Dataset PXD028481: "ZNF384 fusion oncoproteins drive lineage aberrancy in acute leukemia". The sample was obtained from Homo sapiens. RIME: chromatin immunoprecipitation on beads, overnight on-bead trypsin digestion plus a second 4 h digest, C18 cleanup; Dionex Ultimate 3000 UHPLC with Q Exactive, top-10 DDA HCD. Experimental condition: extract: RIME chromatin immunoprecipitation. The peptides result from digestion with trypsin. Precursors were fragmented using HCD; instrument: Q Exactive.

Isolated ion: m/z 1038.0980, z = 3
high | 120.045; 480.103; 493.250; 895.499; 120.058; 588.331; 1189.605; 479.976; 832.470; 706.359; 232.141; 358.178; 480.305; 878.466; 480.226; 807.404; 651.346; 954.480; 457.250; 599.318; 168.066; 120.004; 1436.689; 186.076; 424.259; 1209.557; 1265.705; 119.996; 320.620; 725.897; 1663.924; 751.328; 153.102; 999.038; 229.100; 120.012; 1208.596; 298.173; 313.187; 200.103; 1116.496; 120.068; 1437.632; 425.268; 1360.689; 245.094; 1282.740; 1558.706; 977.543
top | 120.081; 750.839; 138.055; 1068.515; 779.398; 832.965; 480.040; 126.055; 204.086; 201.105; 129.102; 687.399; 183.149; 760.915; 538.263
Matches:
* N[+0.9840]GEEGMDIDDPFSGFPM[+15.9949]GMGGFTNVNFGR (more likely than not)
* NGEEGMDIDDPFSGFPM[+15.9949]GMGGFTNVNFGR at M+1 (less likely)
The extra dalton could be deamidation or an isotope peak.
Protein match: DnaJ homolog subfamily B member 1 (DNAJB1, P25685) | Position in protein: 120-148 | Protein's organism: Homo sapiens | Measured neutral mass: 3111.272 Da
Matched peaks, taking the likeliest candidate:
- y2+, 232.14
- y4+, 493.25
- y6+, 706.36
- y7+, 807.40
- y8+, 954.48
- y10+, 1068.52
- y14++, 750.84
- imm. F, 120.08